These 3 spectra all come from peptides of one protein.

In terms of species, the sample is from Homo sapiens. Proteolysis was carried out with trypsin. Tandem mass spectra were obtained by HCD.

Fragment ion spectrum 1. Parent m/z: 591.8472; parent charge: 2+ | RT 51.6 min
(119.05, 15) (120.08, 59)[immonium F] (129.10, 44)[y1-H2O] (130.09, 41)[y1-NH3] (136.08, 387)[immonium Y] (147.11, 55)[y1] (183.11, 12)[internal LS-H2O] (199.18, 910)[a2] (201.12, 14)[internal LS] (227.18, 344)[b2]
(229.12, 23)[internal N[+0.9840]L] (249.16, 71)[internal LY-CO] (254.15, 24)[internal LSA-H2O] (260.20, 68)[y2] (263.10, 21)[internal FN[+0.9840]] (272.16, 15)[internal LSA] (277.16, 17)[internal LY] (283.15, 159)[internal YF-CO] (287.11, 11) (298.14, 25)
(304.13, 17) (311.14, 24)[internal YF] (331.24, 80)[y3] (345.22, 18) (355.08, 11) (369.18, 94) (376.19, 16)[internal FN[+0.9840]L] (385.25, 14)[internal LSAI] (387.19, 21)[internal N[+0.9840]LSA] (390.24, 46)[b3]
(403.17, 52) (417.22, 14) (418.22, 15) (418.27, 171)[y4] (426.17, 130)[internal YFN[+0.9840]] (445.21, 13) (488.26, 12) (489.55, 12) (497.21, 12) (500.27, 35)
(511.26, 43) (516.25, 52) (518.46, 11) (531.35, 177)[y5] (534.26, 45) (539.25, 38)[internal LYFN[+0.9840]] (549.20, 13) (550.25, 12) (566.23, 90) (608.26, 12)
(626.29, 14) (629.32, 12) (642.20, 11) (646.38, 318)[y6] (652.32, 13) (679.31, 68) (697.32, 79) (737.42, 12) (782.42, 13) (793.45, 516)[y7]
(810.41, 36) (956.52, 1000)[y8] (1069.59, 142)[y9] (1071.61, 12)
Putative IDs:
#1 LLYFN[+0.9840]LSAIK: 0.99

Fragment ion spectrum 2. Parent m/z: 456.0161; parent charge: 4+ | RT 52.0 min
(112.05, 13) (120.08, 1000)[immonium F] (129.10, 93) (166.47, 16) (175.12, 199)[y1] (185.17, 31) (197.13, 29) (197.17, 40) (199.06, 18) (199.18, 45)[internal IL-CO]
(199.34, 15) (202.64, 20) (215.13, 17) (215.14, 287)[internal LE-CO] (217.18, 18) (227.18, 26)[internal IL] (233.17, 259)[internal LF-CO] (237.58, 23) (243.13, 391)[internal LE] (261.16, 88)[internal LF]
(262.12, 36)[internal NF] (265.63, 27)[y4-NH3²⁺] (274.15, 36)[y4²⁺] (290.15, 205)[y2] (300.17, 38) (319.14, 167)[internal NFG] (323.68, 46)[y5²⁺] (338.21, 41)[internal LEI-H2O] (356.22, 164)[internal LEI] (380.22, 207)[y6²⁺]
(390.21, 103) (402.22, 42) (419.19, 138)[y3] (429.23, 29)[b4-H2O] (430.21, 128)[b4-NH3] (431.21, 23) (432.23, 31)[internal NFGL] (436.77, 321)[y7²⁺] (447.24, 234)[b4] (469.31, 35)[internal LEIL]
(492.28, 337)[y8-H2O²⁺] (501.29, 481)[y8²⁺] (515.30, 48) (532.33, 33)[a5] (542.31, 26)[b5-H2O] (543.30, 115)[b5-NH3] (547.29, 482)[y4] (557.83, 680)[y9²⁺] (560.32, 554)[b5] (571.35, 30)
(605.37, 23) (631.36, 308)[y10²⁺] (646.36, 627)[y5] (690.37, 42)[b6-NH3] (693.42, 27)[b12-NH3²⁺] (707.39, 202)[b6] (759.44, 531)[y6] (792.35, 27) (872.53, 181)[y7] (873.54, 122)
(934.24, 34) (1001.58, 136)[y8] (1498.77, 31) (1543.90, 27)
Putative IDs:
#1 KNFGLFLEILVKEDR: 0.99

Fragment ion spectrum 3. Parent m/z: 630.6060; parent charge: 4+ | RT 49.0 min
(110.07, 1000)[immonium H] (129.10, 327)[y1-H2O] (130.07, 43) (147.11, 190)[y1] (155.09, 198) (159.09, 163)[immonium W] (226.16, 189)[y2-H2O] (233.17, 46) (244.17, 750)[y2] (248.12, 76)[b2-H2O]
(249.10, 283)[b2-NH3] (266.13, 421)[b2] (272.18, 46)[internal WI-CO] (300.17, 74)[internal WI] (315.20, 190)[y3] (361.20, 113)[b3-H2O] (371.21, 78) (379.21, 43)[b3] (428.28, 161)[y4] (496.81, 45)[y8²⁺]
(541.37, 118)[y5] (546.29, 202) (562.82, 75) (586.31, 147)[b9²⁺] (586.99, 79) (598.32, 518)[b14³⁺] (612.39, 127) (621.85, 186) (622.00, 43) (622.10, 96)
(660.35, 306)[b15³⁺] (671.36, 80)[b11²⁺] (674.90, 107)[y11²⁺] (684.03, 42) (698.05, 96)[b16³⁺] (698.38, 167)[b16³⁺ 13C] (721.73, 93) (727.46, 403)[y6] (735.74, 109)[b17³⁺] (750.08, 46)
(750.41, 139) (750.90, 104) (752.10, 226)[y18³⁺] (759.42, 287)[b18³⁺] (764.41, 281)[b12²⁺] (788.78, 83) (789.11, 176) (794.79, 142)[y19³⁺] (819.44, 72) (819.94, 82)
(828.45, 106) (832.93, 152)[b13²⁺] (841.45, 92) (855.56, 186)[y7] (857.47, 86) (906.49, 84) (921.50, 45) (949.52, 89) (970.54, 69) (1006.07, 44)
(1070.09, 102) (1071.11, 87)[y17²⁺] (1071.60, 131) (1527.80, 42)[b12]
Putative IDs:
#1 HQLFINFRDLGWHKWIIAPK: 0.99

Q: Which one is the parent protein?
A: Growth/differentiation factor 3 (GDF3, Q9NR23).

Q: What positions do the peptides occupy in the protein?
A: LLYFNLSAIK (108-117), KNFGLFLEILVKEDR (196-210), HQLFINFRDLGWHKWIIAPK (267-286).

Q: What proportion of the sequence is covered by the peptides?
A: Sequence coverage is 12% (45 of 364 residues).